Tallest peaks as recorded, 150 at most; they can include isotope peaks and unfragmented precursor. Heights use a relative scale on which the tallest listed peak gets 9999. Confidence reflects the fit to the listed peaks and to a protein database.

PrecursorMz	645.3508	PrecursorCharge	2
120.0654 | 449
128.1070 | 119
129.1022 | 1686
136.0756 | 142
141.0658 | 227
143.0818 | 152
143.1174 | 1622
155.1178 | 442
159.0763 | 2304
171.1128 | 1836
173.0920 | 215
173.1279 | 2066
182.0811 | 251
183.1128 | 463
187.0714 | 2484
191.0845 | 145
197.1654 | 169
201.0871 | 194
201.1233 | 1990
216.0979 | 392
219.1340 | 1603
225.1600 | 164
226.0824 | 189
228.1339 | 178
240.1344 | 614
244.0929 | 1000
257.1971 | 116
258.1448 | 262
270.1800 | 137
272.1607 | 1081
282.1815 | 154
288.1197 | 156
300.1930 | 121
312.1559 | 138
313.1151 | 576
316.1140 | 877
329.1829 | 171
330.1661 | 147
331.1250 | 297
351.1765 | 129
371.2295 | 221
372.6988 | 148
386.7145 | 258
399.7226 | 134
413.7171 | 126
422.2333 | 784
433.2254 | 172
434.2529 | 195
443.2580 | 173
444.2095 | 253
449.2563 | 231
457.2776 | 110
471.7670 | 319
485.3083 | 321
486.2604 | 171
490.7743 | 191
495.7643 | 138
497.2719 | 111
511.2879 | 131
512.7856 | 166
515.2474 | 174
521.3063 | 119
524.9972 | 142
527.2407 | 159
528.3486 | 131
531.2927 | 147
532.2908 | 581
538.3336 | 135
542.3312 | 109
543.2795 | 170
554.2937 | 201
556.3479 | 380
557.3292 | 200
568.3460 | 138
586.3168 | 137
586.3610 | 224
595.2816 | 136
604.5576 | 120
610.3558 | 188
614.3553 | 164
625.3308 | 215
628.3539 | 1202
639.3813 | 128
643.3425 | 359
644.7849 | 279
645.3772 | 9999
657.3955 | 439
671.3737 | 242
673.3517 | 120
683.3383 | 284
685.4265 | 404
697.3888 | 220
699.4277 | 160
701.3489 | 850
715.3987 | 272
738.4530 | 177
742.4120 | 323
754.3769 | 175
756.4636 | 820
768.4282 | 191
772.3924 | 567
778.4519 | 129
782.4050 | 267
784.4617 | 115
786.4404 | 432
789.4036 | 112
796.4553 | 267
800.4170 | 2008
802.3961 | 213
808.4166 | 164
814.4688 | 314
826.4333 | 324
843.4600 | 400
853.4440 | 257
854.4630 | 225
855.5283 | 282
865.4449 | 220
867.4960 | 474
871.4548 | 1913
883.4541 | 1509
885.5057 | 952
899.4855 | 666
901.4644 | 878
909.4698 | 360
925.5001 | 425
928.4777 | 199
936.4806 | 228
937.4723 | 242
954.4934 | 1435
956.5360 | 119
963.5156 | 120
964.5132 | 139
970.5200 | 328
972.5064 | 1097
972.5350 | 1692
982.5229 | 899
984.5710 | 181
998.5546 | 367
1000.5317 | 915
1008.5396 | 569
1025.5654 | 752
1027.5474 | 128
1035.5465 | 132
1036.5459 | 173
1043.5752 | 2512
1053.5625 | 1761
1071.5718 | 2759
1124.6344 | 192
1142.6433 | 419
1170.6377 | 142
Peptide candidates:
  DAEKKEVTVAVT	99%
Precursor error: -0.3 ppm; Intensity explained: 37%; Bonds covered: 9 of 11; Residues whose order the peaks leave open: D1-A2, K5-E6
What each peak is: 120.0654 (y1), 219.1340 (y2), 187.0714 (b2), 316.1140 (b3), 444.2095 (b4), 701.3489 (b6), 351.1765 (b6++), 800.4170 (b7), 901.4644 (b8), 1000.5317 (b9), 1071.5718 (b10), 1170.6377 (b11), 201.1233 (y2-H2O), 272.1607 (y3-H2O), 371.2295 (y4-H2O), 554.2937 (b5-H2O), 683.3383 (b6-H2O), 782.4050 (b7-H2O), 883.4541 (b8-H2O), 982.5229 (b9-H2O), 1053.5625 (b10-H2O), 159.0763 (a2), 288.1197 (a3), 673.3517 (a6), 972.5350 (a9), 1043.5752 (a10), 1142.6433 (a11), 270.1800 (internal-VAV), 282.1815 (internal-VTV-H2O), 300.1930 (internal-VTV), 312.1559 (internal-EVT-H2O), 329.1829 (internal-AEK), 330.1661 (internal-EVT), 457.2776 (internal-AEKK), 485.3083 (internal-KKEV)

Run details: The sample was obtained from Caenorhabditis elegans. The sample: strain: syp-4::ha(ie29); gfp::cosa-1(meIs8); genotype: HA-tagged SYP-4, GFP-tagged COSA-1; material: meiotic nuclei from germline; time: young adult (48 hours after L1); medium: peptone-enriched nematode growth medium with E. coli OP50; treatment: bait: anti-HA antibody (SYP-4::HA); extract: anti-HA immunoprecipitation, in-gel digestion. Proteins were cut into peptides with chymotrypsin.